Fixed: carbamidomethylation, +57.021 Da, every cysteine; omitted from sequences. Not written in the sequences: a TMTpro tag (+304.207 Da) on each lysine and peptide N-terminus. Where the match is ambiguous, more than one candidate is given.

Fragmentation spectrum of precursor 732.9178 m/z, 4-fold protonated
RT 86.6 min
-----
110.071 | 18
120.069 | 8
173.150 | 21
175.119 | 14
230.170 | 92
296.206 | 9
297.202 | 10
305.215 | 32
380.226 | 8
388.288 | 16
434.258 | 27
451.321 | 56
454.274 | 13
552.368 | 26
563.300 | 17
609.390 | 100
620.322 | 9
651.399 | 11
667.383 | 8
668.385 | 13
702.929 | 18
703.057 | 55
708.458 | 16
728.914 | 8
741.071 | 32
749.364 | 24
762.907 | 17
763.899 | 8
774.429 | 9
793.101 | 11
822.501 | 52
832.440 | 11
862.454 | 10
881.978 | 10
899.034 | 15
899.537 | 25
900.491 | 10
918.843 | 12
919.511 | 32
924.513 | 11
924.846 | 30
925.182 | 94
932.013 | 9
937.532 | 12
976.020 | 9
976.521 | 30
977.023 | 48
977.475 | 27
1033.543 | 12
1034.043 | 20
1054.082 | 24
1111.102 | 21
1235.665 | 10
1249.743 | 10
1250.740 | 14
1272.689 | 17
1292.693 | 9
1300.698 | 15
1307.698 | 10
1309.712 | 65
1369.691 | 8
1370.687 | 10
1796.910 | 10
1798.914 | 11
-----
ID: EEGELDKDRVVIDNVGTK - almost certain, 99%
Elemental formula: C108[13C]21H217N27[15N]6O42
Calculated mass: 2927.6386 Da
Error: +1.2 ppm
Bonds covered: 13 of 17
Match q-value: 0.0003
Source protein: Titin (TTN, Q8WZ42)
Position in protein: 16068-16085
Neutral mass: 2927.642 Da
Stretches of unproven order: K7-D8, R9-I12
Labelled peaks: 609.390 [y(3)], 451.321 [y(1)], 703.057 [b(13)+++], 822.501 [y(5)], 919.511 [y(6)-H2O], 305.215 [tag ion], 741.071 [b(14)+++], 977.475 [b(6)], 434.258 [b(1)], 552.368 [y(2)], 749.364 [b(4)], 1054.082 [b(13)++], 1111.102 [b(14)++], 702.929 [y(10)++], 563.300 [b(2)], 762.907 [b(8)++], 708.458 [y(4)], 937.532 [y(6)], 832.440 [b(9)-NH3++], 651.399 [y(12)+++], 793.101 [b(16)+++], 881.978 [b(10)-NH3++], 862.454 [b(5)], 620.322 [b(3)]

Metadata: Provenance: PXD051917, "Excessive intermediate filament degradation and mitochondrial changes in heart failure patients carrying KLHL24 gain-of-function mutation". Species sampled: Homo sapiens. Cardiomyocytes were lysed in SDS, reduced, alkylated, digested with trypsin, labelled with TMTpro, pooled and split into 20 high-pH fractions. FFPE heart tissue was digested label-free. Both were run on nanoLC C18 with Orbitrap Exploris 480 DDA. Digested with trypsin. For these measurements the instrument was Orbitrap Exploris 480 and fragmentation was done by HCD.